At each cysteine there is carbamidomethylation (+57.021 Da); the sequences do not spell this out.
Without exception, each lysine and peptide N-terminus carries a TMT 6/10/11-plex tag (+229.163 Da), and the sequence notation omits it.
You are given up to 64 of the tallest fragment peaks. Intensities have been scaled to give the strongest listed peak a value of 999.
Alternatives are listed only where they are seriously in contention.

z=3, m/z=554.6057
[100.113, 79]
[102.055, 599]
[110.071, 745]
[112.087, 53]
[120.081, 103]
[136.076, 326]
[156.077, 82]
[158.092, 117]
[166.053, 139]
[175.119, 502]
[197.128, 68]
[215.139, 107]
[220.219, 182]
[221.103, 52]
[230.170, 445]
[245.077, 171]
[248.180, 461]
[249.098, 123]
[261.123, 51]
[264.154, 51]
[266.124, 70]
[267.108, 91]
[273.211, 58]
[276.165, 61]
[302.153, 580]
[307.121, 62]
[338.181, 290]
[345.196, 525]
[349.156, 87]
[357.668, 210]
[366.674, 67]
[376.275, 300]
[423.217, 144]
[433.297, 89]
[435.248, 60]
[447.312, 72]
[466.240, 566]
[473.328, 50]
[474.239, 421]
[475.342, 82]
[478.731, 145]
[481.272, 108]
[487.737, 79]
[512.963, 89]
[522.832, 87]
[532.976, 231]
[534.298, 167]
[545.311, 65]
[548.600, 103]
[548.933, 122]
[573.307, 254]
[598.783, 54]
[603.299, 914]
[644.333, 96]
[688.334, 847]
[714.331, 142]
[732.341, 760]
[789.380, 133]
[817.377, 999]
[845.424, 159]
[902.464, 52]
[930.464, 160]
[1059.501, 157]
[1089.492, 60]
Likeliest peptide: N[Deamidated]EVDEIEHQYR, 0.99
Error: +3.4 ppm | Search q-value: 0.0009 | Source protein: DNA-directed RNA polymerase subunit beta' (rpoC, A0A6P1ZI03) | Neutral mass: 1660.795 Da | Residues the ladder does not order: none
Fragment matches: [(102.055, "immonium E"), (110.071, "immonium H"), (112.087, "immonium R-NH3"), (136.076, "immonium Y"), (158.092, "y1-NH3"), (175.119, "y1"), (230.170, "cleaved tag"), (245.077, "internal-DE"), (249.098, "internal-EH-H2O"), (266.124, "internal-HQ"), (267.108, "internal-EH"), (302.153, "y4++"), (338.181, "y2"), (345.196, "b1"), (357.668, "y5-H2O++"), (366.674, "y5++"), (423.217, "y6++"), (466.240, "y3"), (474.239, "b2"), (478.731, "y7-H2O++"), (487.737, "y7++"), (545.311, "a3"), (548.600, "precursor-H2O+++"), (548.933, "precursor-NH3+++"), (573.307, "b3"), (598.783, "b8++"), (603.299, "y4"), (688.334, "b4"), (714.331, "y5-H2O"), (732.341, "y5"), (789.380, "a5"), (817.377, "b5"), (845.424, "y6"), (902.464, "a6"), (930.464, "b6"), (1059.501, "b7"), (1089.492, "y8")]

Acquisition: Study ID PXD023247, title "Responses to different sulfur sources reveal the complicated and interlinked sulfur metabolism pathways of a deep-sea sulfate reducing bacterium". Organism: Oceanidesulfovibrio marinus. Sample conditions: run type: fraction series; strain: CS1; material: cells. The digesting enzyme was trypsin. Instrument: Q Exactive Plus; fragmentation: HCD.